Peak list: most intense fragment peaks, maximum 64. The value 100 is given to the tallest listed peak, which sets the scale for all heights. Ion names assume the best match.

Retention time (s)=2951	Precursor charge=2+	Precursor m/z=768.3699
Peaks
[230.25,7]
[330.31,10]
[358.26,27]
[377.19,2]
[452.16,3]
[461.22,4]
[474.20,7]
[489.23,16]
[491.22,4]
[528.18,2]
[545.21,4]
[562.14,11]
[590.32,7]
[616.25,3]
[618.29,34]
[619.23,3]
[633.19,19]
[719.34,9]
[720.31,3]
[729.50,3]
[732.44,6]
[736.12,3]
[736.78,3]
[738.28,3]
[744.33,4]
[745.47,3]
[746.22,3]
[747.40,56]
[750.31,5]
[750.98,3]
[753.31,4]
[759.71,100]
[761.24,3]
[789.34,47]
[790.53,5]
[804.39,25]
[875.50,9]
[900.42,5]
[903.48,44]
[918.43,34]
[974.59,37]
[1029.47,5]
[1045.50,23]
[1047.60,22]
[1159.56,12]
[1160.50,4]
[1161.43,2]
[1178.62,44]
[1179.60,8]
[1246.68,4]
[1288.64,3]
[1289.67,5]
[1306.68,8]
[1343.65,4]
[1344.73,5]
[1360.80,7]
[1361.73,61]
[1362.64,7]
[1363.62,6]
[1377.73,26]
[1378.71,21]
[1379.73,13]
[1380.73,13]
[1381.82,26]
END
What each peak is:
m/z 330.31: a1
m/z 358.26: b1
m/z 377.19: y3
m/z 461.22: a2
m/z 474.20: y4-NH3
m/z 489.23: b2
m/z 491.22: y4
m/z 545.21: y5-NH3
m/z 562.14: y5
m/z 590.32: a3
m/z 616.25: y6-NH3
m/z 618.29: b3
m/z 619.23: b3 M+1
m/z 633.19: y6
m/z 719.34: a4
m/z 729.50: b4-H2O
m/z 732.44: y7
m/z 747.40: b4
m/z 759.71: precursor-H2O^2
m/z 789.34: y8
m/z 790.53: y8 M+1
m/z 804.39: b5
m/z 875.50: a6
m/z 900.42: y9-H2O
m/z 903.48: b6
m/z 918.43: y9
m/z 974.59: b7
m/z 1029.47: y10-H2O
m/z 1045.50: b8
m/z 1047.60: y10
m/z 1159.56: b9
m/z 1178.62: y11
m/z 1179.60: y11 M+1
m/z 1246.68: b10
m/z 1343.65: b11-H2O
m/z 1344.73: b11-NH3
m/z 1361.73: b11
m/z 1362.64: b11 M+1
Top candidate: (+229.16)-QMEEGVAANSDR - very high
Monoisotopic mass: 1534.7249 Da
Precursor error: +0.3 ppm
Intensity explained: 80%
Bonds covered: 11 of 11
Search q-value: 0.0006
Taxon: Paratrimastix pyriformis
Residues whose order the peaks leave open: none

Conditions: Origin (species): Paratrimastix pyriformis. Protease for the digest: trypsin. MS/MS on Orbitrap Fusion, fragmentation by CID. Fragment tolerance: 0.5 m/z.